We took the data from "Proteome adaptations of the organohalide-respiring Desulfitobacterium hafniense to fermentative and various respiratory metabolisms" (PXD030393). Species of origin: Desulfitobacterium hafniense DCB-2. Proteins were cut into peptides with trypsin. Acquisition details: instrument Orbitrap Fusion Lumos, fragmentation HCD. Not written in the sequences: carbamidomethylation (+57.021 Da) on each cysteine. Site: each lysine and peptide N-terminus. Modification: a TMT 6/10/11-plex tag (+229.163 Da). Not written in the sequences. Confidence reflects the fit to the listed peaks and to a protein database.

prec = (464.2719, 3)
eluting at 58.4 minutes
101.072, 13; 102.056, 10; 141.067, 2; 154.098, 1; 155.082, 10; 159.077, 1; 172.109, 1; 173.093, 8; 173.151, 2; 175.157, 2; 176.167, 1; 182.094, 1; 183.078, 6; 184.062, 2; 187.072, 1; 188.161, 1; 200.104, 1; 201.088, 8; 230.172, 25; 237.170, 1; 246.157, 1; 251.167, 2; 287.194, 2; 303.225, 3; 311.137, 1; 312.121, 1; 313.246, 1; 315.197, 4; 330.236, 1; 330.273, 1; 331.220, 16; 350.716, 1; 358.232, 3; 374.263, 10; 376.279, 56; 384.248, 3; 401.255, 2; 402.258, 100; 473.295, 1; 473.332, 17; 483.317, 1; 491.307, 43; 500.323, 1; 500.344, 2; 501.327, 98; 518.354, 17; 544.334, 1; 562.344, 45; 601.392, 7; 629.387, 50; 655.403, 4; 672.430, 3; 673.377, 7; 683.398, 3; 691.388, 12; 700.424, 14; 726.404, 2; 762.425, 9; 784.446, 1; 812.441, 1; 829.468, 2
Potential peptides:
1. TAVQAEADK, 0.99
Mass error: +5.0 ppm | Intensity explained: 89% | From protein: Extracellular solute-binding protein family 3 (Dhaf_1043, B8FZM9) | Residues: 178-186 | Organism: Desulfitobacterium hafniense | Precursor neutral mass: 1389.794 Da
Ions assigned: Imm-Q 101.072; Imm-E 102.056; internal-AD-28 159.077; internal-QA-28 172.109; internal-AE-28 173.093; internal-AE-18 183.078; internal-AD 187.072; internal-QA 200.104; internal-AE 201.088; whole tag 230.172; y2^2 246.157; a1 303.225; b1 331.220; a2 374.263; y1 376.279; b2-18 384.248; b2 402.258; y2-18 473.295; a3 473.332; b3-18 483.317; y2 491.307; b3 501.327; y3-18 544.334; y3 562.344; a4 601.392; b4 629.387; a5 672.430; y4-18 673.377; b5-17 683.398; y4 691.388; b5 700.424; y5 762.425; b6-17 812.441; b6 829.468